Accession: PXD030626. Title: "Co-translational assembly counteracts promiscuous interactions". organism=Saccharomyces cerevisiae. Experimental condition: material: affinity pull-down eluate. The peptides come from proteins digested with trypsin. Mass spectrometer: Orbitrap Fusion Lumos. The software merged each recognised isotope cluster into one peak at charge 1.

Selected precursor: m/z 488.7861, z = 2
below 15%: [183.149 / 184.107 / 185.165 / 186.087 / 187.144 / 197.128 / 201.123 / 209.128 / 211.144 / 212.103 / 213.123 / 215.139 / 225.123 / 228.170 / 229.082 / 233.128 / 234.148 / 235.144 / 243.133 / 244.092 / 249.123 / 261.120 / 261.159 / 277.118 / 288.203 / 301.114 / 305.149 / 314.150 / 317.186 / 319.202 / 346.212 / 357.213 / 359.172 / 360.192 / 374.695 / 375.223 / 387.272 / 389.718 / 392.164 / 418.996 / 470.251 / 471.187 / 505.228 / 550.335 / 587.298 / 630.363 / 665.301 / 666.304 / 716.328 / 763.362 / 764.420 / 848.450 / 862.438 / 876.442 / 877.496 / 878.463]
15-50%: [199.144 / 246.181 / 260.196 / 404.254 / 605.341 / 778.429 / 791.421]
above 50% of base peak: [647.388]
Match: VVMPYVLR
Posterior probability: 99%
Modifications: none; Chemical formula: C46H77N11O10S; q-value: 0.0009; Source protein: U3 small nucleolar RNA-associated protein 20 (UTP20, P35194); Position in protein: 920-927; Precursor neutral mass: 975.558 Da
Peak assignments: b2 (199.144), y2 (288.203), internal PYV (360.192), y3 (387.272), y6(2+) (389.718), internal MPY (392.164), y4 (550.335), y5-NH3 (630.363), y5 (647.388), y6 (778.429), y7 (877.496)